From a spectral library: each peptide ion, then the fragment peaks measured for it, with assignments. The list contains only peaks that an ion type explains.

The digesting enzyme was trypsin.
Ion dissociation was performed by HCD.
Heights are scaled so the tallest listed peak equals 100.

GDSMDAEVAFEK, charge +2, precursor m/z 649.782
```text
mz:104.052 intensity:6 id:Imm-M;
mz:129.101 intensity:5 id:y1-H2O;
mz:147.112 intensity:11 id:y1;
mz:173.055 intensity:15 id:b2;
mz:191.085 intensity:19 id:int. SM-CO;
mz:219.079 intensity:9 id:int. SM;
mz:242.076 intensity:11 id:b3-H2O;
mz:258.149 intensity:5 id:y2-H2O;
mz:260.088 intensity:36 id:b3;
mz:276.154 intensity:13 id:y2;
mz:423.223 intensity:25 id:y3;
mz:494.261 intensity:29 id:y4;
mz:593.331 intensity:23 id:y5;
mz:722.381 intensity:25 id:y6;
mz:793.408 intensity:41 id:y7;
mz:890.427 intensity:8 id:y8-H2O;
mz:908.436 intensity:100 id:y8;
mz:1039.464 intensity:19 id:y9
```
Assignment confidence: very high